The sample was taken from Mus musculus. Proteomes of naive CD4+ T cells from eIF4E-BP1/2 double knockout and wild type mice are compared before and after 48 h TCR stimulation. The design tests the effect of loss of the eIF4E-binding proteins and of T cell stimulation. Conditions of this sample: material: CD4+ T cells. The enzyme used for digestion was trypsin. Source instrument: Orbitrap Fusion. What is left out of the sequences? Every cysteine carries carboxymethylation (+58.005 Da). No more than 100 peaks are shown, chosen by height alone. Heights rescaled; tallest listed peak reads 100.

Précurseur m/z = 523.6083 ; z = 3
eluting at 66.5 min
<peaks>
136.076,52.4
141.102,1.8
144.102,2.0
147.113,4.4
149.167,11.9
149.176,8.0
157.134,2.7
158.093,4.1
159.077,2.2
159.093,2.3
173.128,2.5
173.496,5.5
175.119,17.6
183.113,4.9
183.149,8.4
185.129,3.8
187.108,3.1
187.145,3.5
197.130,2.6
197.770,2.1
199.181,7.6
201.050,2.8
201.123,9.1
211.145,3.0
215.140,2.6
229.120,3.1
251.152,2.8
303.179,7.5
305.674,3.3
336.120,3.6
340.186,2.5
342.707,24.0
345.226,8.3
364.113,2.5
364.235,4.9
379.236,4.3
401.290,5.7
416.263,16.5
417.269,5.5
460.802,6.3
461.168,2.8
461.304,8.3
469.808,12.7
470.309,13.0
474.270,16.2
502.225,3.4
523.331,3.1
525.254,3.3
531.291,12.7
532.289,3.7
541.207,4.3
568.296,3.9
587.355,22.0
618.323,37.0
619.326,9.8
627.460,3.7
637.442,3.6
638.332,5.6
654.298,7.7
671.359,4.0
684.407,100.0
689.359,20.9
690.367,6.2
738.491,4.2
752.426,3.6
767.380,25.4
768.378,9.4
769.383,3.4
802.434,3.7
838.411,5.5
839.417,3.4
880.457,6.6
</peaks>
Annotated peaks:
175.119  y1
303.179  y2
416.263  y3
531.291  y4
618.323  y5
689.359  y6
802.434  y7
364.235  b3
525.254  b4
638.332  b5
767.380  b6
880.457  b7
158.093  y1-NH3
199.181  a2
541.207  int HCLE
417.269  y3 iso1
532.289  y4 iso1
619.326  y5 iso1
690.367  y6 iso1
768.378  b6 iso1
769.383  b6 iso2
Top candidate: ILHCLELASDIQR
Chance of being right: 99%
PTMs: only the fixed ones | Error: +0.2 ppm | Explained intensity: 33% | Bonds covered: 10 of 12 | Protein: Biliverdin reductase A (Blvra, Q9CY64) | Location: 277-289 | Taxon: Mus musculus | Order not shown by the fragments: I1-H3